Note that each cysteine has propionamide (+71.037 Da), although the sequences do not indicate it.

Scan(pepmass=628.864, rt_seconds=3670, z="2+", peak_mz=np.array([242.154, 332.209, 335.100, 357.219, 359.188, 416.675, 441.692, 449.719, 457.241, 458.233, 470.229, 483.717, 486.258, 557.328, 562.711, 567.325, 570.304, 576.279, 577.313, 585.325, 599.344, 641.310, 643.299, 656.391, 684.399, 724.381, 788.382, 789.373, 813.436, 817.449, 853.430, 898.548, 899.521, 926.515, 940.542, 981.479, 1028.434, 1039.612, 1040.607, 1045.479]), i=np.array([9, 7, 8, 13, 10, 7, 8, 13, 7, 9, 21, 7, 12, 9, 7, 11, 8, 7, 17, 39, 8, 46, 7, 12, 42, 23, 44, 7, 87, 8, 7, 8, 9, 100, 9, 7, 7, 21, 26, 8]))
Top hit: KEVEVVEIIQA [firm, 99%]
Modifications: none
Formula: C56H97N13O19
Calculated mass: 1255.7024 Da
Share of listed intensity explained: 50%
Organism: Homo sapiens
Precursor neutral mass: 1255.713 Da
Peptide ends: one end was not made by the enzyme
Residues the ladder does not order: K1-V3, Q10-A11
Annotation: b3 (357.219), b4 (486.258), a5 (557.328), b5-H2O (567.325), b5 (585.325), b6 (684.399), b7 (813.436), b8 (926.515), b9 (1039.612), b9 13C (1040.607)

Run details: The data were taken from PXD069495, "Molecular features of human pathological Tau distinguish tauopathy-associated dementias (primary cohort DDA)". The sample derives from Homo sapiens. Sample details: material: cerebral cortex; clinical group: Alzheimer disease; extract: sarkosyl-insoluble fraction. Proteins were cut into peptides with trypsin. The mass spectrometer used for acquisition was timsTOF Pro.